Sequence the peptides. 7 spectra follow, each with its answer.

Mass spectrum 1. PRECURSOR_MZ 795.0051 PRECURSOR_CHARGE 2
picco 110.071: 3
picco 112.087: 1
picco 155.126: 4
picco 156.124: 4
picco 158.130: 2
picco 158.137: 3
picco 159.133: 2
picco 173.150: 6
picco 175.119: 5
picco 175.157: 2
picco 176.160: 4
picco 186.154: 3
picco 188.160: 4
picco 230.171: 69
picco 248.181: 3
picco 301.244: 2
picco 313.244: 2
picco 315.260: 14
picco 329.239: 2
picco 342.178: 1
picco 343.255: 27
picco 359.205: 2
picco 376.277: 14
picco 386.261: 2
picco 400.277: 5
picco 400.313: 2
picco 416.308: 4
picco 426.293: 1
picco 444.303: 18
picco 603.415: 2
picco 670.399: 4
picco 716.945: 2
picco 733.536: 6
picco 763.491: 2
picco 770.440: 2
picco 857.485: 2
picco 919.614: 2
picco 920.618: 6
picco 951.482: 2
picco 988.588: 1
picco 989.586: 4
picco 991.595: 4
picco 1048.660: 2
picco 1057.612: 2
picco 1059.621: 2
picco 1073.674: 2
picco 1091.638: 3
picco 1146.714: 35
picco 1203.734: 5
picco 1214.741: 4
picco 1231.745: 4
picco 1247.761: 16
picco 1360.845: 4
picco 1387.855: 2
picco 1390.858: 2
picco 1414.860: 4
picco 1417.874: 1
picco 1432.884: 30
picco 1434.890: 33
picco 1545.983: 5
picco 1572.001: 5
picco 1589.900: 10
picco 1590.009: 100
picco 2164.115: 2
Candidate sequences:
1) (tmt)-LTPEWK(tmt)K(tmt) (0.99)
Precursor error: -0.0 ppm
Intensity explained: 31%
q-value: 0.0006
Organism: Homo sapiens
Marked peaks:
- 230.17: tag ion
- 315.26: a1
- 343.26: b1
- 376.28: y1
- 416.31: a2
- 426.29: b2-H2O
- 444.30: b2
- 670.40: b4
- 733.54: y2
- 919.61: y3
- 1048.66: y4

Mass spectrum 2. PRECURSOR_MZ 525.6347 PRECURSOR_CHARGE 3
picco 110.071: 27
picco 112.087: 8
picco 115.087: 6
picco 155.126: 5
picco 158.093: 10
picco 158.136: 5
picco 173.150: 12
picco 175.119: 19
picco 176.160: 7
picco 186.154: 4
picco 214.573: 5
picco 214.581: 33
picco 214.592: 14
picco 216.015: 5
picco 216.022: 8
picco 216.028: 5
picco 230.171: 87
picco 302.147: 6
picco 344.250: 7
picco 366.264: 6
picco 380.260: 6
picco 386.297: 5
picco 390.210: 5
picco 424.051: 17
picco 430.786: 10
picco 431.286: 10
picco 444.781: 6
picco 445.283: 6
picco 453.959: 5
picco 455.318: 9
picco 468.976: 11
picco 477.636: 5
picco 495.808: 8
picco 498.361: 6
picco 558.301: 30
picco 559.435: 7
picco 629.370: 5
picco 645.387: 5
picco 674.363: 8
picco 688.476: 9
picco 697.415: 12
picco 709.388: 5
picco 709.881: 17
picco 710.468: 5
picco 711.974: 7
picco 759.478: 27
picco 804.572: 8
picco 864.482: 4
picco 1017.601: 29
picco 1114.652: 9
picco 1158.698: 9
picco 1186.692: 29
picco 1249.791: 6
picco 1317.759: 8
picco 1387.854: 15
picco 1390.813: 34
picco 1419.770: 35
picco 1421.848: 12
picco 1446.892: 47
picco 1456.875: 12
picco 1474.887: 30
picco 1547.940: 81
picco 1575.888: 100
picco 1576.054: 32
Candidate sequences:
1) (tmt)-K(tmt)TAEEPAASGR (0.90)
Precursor error: -0.4 ppm
Intensity explained: 23%
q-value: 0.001
Organism: Homo sapiens
Marked peaks:
- 112.09: immonium R-NH3
- 158.09: y1-NH3
- 175.12: y1
- 230.17: tag ion
- 302.15: y3-NH3
- 380.26: b3 2+
- 390.21: y4
- 444.78: b4 2+
- 445.28: b4 2+ iso1
- 558.30: y6
- 559.44: a1
- 688.48: b2
- 1017.60: b5
- 1114.65: b6

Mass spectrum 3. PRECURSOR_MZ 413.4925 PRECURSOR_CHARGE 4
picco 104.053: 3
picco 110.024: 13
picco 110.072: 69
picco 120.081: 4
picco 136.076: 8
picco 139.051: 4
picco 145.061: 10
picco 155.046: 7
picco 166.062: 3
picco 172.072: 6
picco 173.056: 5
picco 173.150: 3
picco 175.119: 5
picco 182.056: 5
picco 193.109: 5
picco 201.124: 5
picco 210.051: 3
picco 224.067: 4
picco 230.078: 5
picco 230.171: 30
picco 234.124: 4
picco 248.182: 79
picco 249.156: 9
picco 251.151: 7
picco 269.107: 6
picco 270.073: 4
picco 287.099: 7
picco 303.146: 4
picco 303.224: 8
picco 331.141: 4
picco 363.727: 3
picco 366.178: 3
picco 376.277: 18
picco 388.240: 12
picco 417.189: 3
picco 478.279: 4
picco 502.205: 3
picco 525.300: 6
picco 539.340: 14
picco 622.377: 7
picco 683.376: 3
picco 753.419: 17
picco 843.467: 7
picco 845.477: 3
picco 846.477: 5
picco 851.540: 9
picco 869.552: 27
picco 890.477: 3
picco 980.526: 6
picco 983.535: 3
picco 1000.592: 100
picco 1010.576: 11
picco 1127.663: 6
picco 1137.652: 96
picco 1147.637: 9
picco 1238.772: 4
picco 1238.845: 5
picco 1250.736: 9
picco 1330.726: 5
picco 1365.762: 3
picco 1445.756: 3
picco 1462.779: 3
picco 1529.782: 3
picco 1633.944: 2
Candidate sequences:
1) (tmt)-TGHSK(tmt)GFGFVR (0.90)
Precursor error: +0.1 ppm
Intensity explained: 18%
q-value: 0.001
Organism: Homo sapiens
Marked peaks:
- 110.07: immonium H
- 120.08: immonium F
- 175.12: y1
- 230.17: tag ion
- 303.22: a1
- 388.24: b2
- 478.28: y4
- 525.30: b3

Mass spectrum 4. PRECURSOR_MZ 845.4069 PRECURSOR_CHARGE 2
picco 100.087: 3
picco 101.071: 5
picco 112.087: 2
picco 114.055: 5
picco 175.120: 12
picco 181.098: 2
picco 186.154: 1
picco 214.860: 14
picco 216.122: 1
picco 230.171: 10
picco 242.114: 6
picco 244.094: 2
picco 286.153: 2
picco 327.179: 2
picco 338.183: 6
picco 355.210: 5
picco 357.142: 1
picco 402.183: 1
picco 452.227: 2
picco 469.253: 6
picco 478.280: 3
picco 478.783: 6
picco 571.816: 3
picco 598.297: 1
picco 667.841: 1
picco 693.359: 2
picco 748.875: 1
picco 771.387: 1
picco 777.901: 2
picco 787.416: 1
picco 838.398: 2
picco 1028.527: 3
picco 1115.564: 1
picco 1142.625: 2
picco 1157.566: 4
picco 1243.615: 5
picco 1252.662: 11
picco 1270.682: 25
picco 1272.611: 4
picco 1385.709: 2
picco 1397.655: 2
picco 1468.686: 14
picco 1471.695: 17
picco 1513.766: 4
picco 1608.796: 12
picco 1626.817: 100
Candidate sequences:
1) (ac)-AQDQGEK(tmt)ENPM(ox)R (0.90)
Precursor error: +0.1 ppm
Intensity explained: 19%
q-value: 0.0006
Organism: Homo sapiens
Marked peaks:
- 101.07: immonium Q
- 112.09: immonium R-NH3
- 114.06: b1
- 175.12: y1
- 230.17: tag ion
- 242.11: b2
- 355.21: y3-CH4SO
- 357.14: b3
- 402.18: y3-NH3
- 469.25: y4-CH4SO
- 598.30: y5-CH4SO
- 1028.53: b7
- 1157.57: b8

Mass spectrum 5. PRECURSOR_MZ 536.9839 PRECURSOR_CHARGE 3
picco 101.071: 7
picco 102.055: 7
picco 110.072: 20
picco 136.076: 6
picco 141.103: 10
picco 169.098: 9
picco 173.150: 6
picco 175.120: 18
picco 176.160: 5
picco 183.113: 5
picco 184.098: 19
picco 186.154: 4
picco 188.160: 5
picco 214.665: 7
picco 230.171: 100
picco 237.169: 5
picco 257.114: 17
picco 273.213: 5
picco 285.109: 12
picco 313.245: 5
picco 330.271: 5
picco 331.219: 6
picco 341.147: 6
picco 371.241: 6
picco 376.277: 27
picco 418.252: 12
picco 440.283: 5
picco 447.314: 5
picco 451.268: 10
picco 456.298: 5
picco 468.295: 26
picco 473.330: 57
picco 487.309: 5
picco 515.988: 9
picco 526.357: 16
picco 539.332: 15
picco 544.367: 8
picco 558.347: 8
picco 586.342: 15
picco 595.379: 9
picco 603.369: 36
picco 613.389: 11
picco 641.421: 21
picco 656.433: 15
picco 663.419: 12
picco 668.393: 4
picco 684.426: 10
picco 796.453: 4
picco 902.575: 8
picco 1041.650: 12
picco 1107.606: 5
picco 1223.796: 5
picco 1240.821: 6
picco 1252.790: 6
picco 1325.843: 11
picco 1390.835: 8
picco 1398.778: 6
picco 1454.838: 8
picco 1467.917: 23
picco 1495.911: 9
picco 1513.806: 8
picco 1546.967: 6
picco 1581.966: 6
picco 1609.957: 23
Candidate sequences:
1) (ac)-PEPSK(tmt)SAPAPK(tmt) (0.90)
Precursor error: +0.6 ppm
Intensity explained: 32%
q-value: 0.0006
Marked peaks:
- 102.06: immonium E
- 230.17: tag ion
- 237.17: y2 2+
- 376.28: y1
- 473.33: y2
- 526.36: y3-H2O
- 544.37: y3
- 613.39: y8-H2O 2+
- 641.42: y4

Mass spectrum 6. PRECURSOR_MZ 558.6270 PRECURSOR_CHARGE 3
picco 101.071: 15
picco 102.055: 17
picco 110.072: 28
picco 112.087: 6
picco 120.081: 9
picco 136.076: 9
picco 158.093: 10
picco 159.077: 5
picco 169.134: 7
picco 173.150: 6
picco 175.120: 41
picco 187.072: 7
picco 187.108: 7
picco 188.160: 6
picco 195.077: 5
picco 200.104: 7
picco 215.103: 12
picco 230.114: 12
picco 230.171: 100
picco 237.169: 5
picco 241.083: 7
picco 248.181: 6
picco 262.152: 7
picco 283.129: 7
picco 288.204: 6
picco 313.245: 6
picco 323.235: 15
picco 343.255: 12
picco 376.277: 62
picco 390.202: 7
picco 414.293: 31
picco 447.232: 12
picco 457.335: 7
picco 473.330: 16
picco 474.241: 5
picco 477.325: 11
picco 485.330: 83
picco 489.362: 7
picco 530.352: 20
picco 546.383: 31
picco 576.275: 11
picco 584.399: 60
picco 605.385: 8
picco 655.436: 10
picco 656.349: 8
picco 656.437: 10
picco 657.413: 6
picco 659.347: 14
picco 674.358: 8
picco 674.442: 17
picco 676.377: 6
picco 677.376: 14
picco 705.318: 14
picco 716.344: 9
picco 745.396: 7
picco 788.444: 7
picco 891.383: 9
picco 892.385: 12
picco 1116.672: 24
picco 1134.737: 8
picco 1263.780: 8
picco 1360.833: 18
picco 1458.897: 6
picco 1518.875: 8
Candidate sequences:
1) (tmt)-LAAVAQGEEENASR (0.99)
Precursor error: +0.5 ppm
Intensity explained: 46%
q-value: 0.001
Organism: Homo sapiens
Marked peaks:
- 101.07: immonium Q
- 102.06: immonium E
- 112.09: immonium R-NH3
- 158.09: y1-NH3
- 175.12: y1
- 230.17: tag ion
- 262.15: y2
- 343.26: b1
- 414.29: b2
- 447.23: y4
- 457.34: a3
- 485.33: b3
- 576.28: y5
- 584.40: b4
- 655.44: b5
- 705.32: y6
- 891.38: y8

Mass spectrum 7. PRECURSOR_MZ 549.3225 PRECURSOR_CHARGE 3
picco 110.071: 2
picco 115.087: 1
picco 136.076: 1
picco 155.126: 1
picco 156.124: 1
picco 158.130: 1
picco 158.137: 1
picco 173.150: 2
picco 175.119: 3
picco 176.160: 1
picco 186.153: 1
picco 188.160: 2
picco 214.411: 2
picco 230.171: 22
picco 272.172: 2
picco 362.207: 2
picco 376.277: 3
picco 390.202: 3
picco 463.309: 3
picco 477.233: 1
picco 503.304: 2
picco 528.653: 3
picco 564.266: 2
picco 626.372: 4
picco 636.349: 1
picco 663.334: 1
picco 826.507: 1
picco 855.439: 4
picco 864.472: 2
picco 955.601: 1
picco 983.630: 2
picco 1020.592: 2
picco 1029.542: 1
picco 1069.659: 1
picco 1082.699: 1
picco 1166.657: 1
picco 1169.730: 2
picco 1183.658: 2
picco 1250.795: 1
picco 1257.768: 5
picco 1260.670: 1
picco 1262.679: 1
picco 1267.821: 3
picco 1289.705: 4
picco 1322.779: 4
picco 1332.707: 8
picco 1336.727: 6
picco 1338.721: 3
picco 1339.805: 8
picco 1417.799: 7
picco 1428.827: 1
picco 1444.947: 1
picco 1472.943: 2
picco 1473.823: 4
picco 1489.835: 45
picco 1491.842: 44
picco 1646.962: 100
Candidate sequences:
1) (tmt)-C(cam)SSVK(tmt)YSK(tmt) (0.90)
Precursor error: -1.3 ppm
Intensity explained: 15%
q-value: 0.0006
Organism: Homo sapiens
Marked peaks:
- 136.08: immonium Y
- 230.17: tag ion
- 362.21: a1
- 376.28: y1
- 390.20: b1
- 463.31: y2
- 477.23: b2
- 564.27: b3
- 626.37: y3
- 663.33: b4
- 983.63: y4
- 1020.59: b5
- 1082.70: y5
- 1169.73: y6
- 1183.66: b6

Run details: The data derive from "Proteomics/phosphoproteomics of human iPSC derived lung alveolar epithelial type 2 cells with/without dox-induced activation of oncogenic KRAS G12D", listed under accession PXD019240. The sample was sourced from Homo sapiens. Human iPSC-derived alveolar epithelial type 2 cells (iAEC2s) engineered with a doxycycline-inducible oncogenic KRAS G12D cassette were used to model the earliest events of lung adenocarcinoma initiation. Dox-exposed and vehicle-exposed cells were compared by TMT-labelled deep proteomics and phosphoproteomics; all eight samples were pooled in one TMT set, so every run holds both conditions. Proteolysis was carried out with trypsin. MS/MS acquired on Q Exactive HF-X. The peak lists were processed by MaxQuant, which moves fragments of known charge to their 1+ m/z.